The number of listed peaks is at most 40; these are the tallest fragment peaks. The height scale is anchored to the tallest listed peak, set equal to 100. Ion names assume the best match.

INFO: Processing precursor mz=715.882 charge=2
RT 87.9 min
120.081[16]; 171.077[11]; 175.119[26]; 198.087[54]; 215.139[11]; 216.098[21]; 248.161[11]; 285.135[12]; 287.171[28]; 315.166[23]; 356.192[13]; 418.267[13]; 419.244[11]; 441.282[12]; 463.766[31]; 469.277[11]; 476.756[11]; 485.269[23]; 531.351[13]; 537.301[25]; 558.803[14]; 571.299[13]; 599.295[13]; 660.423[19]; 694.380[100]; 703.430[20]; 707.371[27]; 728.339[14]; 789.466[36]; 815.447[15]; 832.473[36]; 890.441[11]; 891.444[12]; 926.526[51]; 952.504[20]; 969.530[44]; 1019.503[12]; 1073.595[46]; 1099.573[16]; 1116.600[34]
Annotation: F immonium at 120.081 | y1 at 175.119 | b3-H2O at 198.087 | b3 at 216.098 | int FH at 285.135 | a4 at 287.171 | b4 at 315.166 | y3 at 419.244 | y7-NH3^2 at 476.756 | y7^2 at 485.269 | y8^2 at 558.803 | a6 at 571.299 | b6 at 599.295 | y5 at 703.430 | precursor-NH3^2 at 707.371 | b7 at 728.339 | y6-NH3 at 815.447 | y6 at 832.473 | y7-NH3 at 952.504 | y7 at 969.530 | y8-NH3 at 1099.573 | y8 at 1116.600
Candidates:
1. GSAVFHEIK[+43.0058]MLR, probability 90%
Matched intensity: 53%; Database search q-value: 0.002; Source protein: Cartilage intermediate layer protein 1 (CILP, O75339); Position in protein: 561-572

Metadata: The sample comes from Homo sapiens. Conditions of this sample: material: intervertebral disc; extract: 4M guanidine hydrochloride extract, tryptic peptides; fraction: high pH reversed-phase fraction 2. The enzyme used for digestion was trypsin. Acquisition: HCD on Orbitrap Fusion Lumos.